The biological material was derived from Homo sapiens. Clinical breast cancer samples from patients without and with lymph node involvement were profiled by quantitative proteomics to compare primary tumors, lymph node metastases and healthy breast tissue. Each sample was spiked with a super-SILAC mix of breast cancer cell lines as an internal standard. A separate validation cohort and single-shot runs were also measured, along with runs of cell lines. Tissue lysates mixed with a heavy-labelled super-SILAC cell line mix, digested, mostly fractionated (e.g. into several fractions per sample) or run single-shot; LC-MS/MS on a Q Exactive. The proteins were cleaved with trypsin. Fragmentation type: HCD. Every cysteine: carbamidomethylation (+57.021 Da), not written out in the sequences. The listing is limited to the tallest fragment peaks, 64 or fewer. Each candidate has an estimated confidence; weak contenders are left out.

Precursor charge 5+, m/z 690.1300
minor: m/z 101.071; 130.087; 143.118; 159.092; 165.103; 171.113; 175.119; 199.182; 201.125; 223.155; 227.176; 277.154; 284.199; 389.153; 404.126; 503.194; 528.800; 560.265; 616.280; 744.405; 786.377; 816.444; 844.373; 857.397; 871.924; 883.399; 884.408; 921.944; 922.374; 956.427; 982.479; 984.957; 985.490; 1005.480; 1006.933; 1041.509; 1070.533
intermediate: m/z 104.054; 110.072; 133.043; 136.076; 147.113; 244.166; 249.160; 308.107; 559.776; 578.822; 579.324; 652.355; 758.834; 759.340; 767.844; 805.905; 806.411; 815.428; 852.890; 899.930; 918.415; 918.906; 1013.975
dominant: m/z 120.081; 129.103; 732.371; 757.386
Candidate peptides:
* EGSTHNWQHITDQIGMFCFTGLKPEQVER isolated at M+1	90%
Calculated monoisotopic mass: 3444.5979 Da
Matched intensity: 64%
Backbone bonds with an ion: 9 of 28
Order not shown by the fragments: E1-Q13, T20-K23, P24-E28
Peak labels: 101.071 -> immonium Q, 104.054 -> immonium M, 110.072 -> immonium H, 120.081 -> immonium F, 133.043 -> immonium C(cam), 143.118 -> int IG-CO, 159.092 -> immonium W, 171.113 -> int IG, 175.119 -> y1, 308.107 -> int FC, 578.822 -> y10^2, 579.324 -> y10^2 M+1, 652.355 -> y11^2, 732.371 -> y12^2, 757.386 -> y6, 758.834 -> b13-H2O^2, 759.340 -> b13-H2O^2 M+1, 767.844 -> b13^2, 805.905 -> y13^2, 806.411 -> y13^2 M+1, 844.373 -> b15-NH3^2, 852.890 -> b15^2, 899.930 -> y15^2, 918.415 -> b16^2, 922.374 -> b8-H2O